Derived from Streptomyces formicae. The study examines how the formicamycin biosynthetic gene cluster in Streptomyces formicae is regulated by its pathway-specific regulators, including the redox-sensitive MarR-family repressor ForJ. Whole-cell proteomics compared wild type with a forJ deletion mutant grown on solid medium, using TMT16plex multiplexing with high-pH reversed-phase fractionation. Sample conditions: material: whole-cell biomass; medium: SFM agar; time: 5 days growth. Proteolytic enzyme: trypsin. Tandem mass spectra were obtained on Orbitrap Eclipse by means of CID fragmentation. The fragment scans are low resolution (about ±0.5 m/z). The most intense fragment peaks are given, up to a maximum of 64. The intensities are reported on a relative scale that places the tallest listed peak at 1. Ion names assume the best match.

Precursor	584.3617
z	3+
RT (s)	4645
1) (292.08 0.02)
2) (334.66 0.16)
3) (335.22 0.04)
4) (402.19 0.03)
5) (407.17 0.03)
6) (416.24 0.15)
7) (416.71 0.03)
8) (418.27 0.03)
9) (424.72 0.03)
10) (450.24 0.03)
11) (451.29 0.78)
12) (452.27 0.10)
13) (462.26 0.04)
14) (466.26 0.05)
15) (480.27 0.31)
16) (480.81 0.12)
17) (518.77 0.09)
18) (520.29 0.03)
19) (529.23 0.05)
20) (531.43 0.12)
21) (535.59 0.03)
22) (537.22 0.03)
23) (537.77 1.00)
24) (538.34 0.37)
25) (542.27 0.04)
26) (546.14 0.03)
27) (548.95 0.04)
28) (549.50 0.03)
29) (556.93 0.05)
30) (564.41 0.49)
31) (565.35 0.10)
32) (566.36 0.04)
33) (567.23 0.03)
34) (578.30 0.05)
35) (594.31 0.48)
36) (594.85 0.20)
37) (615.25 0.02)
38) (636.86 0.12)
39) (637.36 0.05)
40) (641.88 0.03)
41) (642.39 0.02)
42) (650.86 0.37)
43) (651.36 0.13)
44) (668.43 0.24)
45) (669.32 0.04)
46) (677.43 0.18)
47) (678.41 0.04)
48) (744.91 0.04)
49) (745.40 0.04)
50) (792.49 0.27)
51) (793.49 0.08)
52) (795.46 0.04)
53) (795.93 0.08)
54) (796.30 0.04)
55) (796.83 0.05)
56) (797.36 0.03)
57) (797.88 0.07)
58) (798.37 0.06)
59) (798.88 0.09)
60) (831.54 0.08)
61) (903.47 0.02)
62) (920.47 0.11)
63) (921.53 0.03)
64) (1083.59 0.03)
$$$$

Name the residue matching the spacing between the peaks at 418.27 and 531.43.
Taking the difference yields 113.16, in agreement with leucine or isoleucine (L/I), residue mass 113.08.

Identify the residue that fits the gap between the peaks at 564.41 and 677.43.
Spacing 113.02 -> leucine or isoleucine (L/I), residue mass 113.08.

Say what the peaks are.
451.29 y1, 564.41 y2, 677.43 y3, 792.49 y4, 920.47 y5, 1083.59 y6, 542.27 y6^2, 418.27 b1, 531.43 b2, 668.43 b3, 334.66 b3^2, 831.54 b4, 416.24 b4^2, 480.27 b5^2, 537.77 b6^2, 594.31 b7^2, 650.86 b8^2, 452.27 y1+i, 565.35 y2+i, 669.32 b3+i, 678.41 y3+i, 793.49 y4+i, 921.53 y5+i

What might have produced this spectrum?
  (+304.21)-LLHYQDLIK(+304.21), probability 99%

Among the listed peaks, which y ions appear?
y1, y2, y3, y4, y5 and y6.

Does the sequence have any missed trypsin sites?
Zero missed sites.

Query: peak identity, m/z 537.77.
m/z 537.77 is due to b6^2, that is, the first 6 residues (LLHYQD), charge 2+.

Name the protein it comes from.
1,4-alpha-D-glucan glucanohydrolase (pulA, A0ABY3WQ01), residues 1487 to 1495; number of other genes with the same peptide: 1.